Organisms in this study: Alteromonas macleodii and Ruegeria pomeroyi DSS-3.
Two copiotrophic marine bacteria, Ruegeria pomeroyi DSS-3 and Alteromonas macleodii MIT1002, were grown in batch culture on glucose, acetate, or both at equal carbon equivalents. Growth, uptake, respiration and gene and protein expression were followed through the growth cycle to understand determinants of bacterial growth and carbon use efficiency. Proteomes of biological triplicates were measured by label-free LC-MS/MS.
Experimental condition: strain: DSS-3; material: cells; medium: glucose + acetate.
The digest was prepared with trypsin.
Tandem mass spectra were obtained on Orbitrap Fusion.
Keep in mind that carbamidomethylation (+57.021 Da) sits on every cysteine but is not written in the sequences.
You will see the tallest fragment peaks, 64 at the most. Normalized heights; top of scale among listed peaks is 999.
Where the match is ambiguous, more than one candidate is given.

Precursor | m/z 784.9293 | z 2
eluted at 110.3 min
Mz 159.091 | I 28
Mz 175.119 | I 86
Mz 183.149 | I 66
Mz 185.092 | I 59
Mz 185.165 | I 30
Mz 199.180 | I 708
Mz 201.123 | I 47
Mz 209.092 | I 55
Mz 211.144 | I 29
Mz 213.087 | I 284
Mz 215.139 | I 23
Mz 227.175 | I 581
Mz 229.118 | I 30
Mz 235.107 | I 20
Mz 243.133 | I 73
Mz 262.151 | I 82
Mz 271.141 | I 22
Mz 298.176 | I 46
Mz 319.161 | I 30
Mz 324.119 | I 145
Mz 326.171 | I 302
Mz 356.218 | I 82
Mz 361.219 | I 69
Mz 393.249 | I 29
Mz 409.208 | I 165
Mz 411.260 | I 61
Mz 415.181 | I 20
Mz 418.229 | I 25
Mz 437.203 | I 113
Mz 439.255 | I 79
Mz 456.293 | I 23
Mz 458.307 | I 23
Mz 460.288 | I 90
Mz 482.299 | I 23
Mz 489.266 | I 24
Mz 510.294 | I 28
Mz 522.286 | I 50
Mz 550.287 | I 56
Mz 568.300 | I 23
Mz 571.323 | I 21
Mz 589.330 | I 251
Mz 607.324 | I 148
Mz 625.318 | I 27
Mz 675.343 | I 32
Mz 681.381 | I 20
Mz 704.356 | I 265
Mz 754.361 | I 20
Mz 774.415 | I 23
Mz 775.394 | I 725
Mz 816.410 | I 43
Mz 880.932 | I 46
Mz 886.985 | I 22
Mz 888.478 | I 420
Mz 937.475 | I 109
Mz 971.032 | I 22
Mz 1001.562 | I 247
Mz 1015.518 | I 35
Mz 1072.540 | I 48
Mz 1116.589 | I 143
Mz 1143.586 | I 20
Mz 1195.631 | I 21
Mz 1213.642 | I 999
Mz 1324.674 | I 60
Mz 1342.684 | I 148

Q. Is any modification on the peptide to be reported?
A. None to report.

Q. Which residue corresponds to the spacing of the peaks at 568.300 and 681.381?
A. The gap comes to 113.081. The residue that fits is leucine or isoleucine (L/I), residue mass 113.084.

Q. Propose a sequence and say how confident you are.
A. LLEPDLLADEVVSR - 99%

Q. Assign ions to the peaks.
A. 175.119 is y1; 262.151 is y2; 361.219 is y3; 460.288 is y4; 589.330 is y5; 704.356 is y6; 775.394 is y7; 888.478 is y8; 1001.562 is y9; 1116.589 is y10; 1213.642 is y11; 607.324 is y11++; 1342.684 is y12; 227.175 is b2; 356.218 is b3; 568.300 is b5; 681.381 is b6; 571.323 is y5-H2O; 1195.631 is y11-H2O; 1324.674 is y12-H2O; 550.287 is b5-H2O; 199.180 is a2; 185.092 is int. PD-CO; 201.123 is int. DL-CO; 213.087 is int. PD; 215.139 is int. LE-CO; 229.118 is int. DL; 243.133 is int. LE; 326.171 is int. PDL; 415.181 is int. ADEV; 439.255 is int. PDLL; 510.294 is int. PDLLA; 625.318 is int. PDLLAD
Another precursor seems to contribute: GVPISPFDGHGQPYHIAGSDASGIVWAVGDK (4+, m/z 784.39): 319.161 is y3; 418.229 is y4; 489.266 is y5; 675.343 is y6; 774.415 is y7